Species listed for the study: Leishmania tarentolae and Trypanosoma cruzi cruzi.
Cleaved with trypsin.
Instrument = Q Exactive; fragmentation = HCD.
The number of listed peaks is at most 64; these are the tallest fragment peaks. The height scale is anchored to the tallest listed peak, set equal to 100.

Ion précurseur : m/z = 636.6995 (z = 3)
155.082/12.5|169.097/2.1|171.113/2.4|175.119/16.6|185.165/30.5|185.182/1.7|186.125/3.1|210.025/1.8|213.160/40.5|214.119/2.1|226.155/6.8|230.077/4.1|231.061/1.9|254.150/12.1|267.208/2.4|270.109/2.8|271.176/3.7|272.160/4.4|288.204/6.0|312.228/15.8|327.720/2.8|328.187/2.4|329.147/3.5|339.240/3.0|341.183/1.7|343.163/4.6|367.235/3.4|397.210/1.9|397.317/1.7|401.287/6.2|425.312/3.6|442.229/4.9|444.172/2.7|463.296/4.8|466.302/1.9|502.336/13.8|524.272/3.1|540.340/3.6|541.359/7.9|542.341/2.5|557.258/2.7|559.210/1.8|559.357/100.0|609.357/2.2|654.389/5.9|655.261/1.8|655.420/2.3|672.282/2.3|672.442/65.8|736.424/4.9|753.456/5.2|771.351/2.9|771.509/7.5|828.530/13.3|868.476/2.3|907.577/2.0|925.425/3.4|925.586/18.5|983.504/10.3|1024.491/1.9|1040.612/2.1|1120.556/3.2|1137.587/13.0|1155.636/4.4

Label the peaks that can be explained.
  175.119 y1 +R
  288.204 y2 +L
  401.287 y3 +L
  502.336 y4 +T
  559.357 y5 +G
  672.442 y6 +L
  771.509 y7 +V
  828.530 y8 +G
  925.586 y9 +P
  463.296 y9^2
  1040.612 y10 +D
  1155.636 y11 +D
  213.160 b2 +VL
  312.228 b3 +V
  425.312 b4 +L
  540.340 b5 +D
  654.389 b6 +N
  753.456 b7 +V
  868.476 b8 +D
  983.504 b9 +D
  1137.587 b11 +PG
  271.176 y2-17
  655.420 y6-17
  327.720 y6-18^2
  907.577 y9-18
  736.424 b7-17
  1120.556 b11-17
  185.165 a2
  397.317 a4
  155.082 internal-PG
  171.113 internal-LG
  186.125 internal-NV-28
  214.119 internal-NV
  230.077 internal-DN
  231.061 internal-DD
  254.150 internal-PGV
  270.109 internal-DPG
  272.160 internal-LGT
  328.187 internal-VLD
  329.147 internal-DNV
  343.163 internal-LDN
  367.235 internal-PGVL
  442.229 internal-VLDN
  444.172 internal-DNVD

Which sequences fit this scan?
VLVLDNVDDPGVLGTLLR
Match confidence: 0.99

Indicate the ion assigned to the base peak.
The peak at m/z 559.357 is the ion y5, which here means the last 5 residues (GTLLR), charge 1+.

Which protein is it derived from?
tRNA/rRNA methyltransferase SpoU type domain-containing protein (LtaPh_3529100, A0A640KZ34, Leishmania tarentolae), residues 316 to 333.

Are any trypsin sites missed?
None were missed.

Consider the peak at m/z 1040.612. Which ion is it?
The ion y10 gives the peak at m/z 1040.612; it corresponds to the last 10 residues (DPGVLGTLLR), charge 1+.